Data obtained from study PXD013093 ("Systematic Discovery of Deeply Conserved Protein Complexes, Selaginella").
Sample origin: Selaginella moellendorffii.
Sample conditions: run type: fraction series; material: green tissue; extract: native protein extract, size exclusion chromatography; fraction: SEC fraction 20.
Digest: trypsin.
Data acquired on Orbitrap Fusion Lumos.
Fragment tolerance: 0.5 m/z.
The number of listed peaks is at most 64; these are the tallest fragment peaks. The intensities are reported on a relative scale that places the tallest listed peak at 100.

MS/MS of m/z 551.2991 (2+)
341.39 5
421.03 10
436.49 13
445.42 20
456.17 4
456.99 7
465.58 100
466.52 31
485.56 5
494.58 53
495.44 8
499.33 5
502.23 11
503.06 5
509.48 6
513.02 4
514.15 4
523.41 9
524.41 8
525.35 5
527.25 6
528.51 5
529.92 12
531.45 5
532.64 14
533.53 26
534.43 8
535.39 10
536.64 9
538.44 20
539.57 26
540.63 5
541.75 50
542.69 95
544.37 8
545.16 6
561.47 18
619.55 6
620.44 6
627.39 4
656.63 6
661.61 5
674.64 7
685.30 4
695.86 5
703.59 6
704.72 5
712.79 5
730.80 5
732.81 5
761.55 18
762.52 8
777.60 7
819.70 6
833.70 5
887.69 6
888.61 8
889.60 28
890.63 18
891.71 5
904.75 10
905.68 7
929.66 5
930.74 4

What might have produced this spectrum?
- VLQSIDAEAR (confidence 99%)

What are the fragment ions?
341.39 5 b3
421.03 10 n/a
436.49 13 n/a
445.42 20 y8^2
456.17 4 n/a
456.99 7 n/a
465.58 100 n/a
466.52 31 n/a
485.56 5 n/a
494.58 53 n/a
495.44 8 n/a
499.33 5 n/a
502.23 11 y9^2
503.06 5 n/a
509.48 6 n/a
513.02 4 n/a
514.15 4 n/a
523.41 9 b5-18
524.41 8 n/a
525.35 5 n/a
527.25 6 n/a
528.51 5 n/a
529.92 12 n/a
531.45 5 n/a
532.64 14 n/a
533.53 26 n/a
534.43 8 n/a
535.39 10 n/a
536.64 9 n/a
538.44 20 n/a
539.57 26 n/a
540.63 5 n/a
541.75 50 n/a
542.69 95 parent-18^2
544.37 8 y5-17
545.16 6 n/a
561.47 18 y5
619.55 6 n/a
620.44 6 n/a
627.39 4 n/a
656.63 6 n/a
661.61 5 n/a
674.64 7 y6
685.30 4 n/a
695.86 5 n/a
703.59 6 n/a
704.72 5 n/a
712.79 5 n/a
730.80 5 n/a
732.81 5 n/a
761.55 18 y7
762.52 8 y7 isotope
777.60 7 n/a
819.70 6 n/a
833.70 5 n/a
887.69 6 n/a
888.61 8 n/a
889.60 28 y8
890.63 18 y8 isotope
891.71 5 n/a
904.75 10 n/a
905.68 7 n/a
929.66 5 n/a
930.74 4 n/a

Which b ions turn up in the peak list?
b3.

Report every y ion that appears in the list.
y5, y6, y7, y8 and y9.

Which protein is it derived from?
isoleucine--tRNA ligase (SELMODRAFT_437676, D8QNT8), residues 250 to 259; number of other genes with the same peptide: 1.

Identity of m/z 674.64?
The peak at m/z 674.64 is the ion y6, which here means the last 6 residues (IDAEAR), charge 1+.